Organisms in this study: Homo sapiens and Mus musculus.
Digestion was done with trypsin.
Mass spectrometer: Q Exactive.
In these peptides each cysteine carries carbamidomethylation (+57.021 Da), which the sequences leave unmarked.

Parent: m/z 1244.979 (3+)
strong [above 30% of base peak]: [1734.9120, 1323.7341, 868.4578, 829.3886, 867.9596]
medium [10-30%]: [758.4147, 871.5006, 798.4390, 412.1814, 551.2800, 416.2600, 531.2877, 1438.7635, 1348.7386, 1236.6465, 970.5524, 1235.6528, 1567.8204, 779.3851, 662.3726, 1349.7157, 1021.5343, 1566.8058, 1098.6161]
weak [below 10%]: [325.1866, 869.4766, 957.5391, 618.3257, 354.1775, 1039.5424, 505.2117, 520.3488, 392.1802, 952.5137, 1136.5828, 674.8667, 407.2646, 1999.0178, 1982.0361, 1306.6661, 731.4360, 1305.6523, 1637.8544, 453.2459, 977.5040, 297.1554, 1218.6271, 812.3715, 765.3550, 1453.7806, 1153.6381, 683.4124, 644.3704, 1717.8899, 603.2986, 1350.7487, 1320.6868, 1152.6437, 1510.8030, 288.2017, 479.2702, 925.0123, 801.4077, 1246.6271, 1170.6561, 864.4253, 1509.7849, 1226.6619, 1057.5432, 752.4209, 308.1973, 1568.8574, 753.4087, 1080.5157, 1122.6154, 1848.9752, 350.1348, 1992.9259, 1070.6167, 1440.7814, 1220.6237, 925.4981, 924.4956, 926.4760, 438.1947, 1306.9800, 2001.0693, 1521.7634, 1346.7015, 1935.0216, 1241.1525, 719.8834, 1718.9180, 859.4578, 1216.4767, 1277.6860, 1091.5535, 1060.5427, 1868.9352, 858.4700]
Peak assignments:
1734.9120: y16
1323.7341: y11
868.4578: y16^2 M+1
829.3886: b7
867.9596: y16^2
758.4147: y6
871.5006: y7
412.1814: internal-ADPQ
551.2800: internal-PEPNL
416.2600: y3
531.2877: y4
1438.7635: y12
1348.7386: b12
1236.6465: b11 M+1
970.5524: y8
1235.6528: b11
1567.8204: y14 M+1
662.3726: y11^2
1566.8058: y14
1098.6161: y9
325.1866: internal-PNL
354.1775: internal-PQQ
505.2117: b4
520.3488: internal-PPLVL
392.1802: internal-LYD
1136.5828: b10
407.2646: internal-PPLV
1999.0178: b18
1637.8544: y15
453.2459: internal-PQQV
297.1554: internal-PAGA
1218.6271: b11-NH3
812.3715: b7-NH3
683.4124: internal-PPLVLY
644.3704: y5
1717.8899: y16-NH3
288.2017: y2
1509.7849: y13
1226.6619: y10
308.1973: internal-LPP
350.1348: internal-YDA
924.4956: y17^2
438.1947: internal-PEPN
1346.7015: y25-H2O^2
1935.0216: y18
719.8834: y12^2
1718.9180: y32-H2O^2
859.4578: y16-NH3^2
1868.9352: b17-NH3
Possible sequences:
1. FMPEPNLPPLVLYDATSLPAGADPQQVINIDQIR (prob. 0.99)
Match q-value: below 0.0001; Protein: Glutamyl-tRNA(Gln) amidotransferase subunit B, mitochondrial (GATB, O75879); Taxon: Homo sapiens